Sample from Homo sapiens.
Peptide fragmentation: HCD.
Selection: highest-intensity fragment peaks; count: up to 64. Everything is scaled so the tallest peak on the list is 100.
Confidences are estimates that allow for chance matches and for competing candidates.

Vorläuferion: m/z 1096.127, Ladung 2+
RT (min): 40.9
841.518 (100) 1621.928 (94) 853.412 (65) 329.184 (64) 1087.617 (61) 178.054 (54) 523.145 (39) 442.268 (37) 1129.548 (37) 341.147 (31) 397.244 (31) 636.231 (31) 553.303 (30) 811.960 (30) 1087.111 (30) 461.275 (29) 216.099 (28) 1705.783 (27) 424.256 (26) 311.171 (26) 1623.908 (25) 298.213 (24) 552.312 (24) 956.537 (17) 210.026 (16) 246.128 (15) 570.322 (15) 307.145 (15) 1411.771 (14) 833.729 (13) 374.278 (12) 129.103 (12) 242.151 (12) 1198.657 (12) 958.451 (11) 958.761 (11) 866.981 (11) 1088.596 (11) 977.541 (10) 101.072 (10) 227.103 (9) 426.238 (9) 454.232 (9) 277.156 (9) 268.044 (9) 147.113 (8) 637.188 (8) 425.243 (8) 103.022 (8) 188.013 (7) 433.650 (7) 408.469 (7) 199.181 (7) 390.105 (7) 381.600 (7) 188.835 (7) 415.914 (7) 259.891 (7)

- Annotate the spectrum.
  - y1, 147.113
- y3, 374.278
- y7, 841.518
- y8, 956.537
- y10, 1198.657
- y12, 1411.771
- y14, 1621.928
- b2, 216.099
- b3, 329.184
- b4, 442.268
- b5, 570.322
- y1-H2O, 129.103
- y15-NH3^2, 866.981
- b3-H2O, 311.171
- b4-H2O, 424.256
- b4-NH3, 425.243
- b5-H2O, 552.312
- b5-NH3, 553.303
- a1, 101.072
- p-H2O^2, 1087.111
- p-NH3^2, 1087.617
- internal-PE, 227.103
- internal-LQ, 242.151

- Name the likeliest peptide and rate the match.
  {"QSLLQPLNVEIDPEIQKVK": "99%"}

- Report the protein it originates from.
  Keratin, type II cytoskeletal 1 (KRT1, P04264), residues 159 to 177.

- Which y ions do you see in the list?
  y1, y3, y7, y8, y10, y12 and y14.

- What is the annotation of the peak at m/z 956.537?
  m/z 956.537 is y8: the last 8 residues (DPEIQKVK), charge 1+.

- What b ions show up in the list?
  b2, b3, b4 and b5.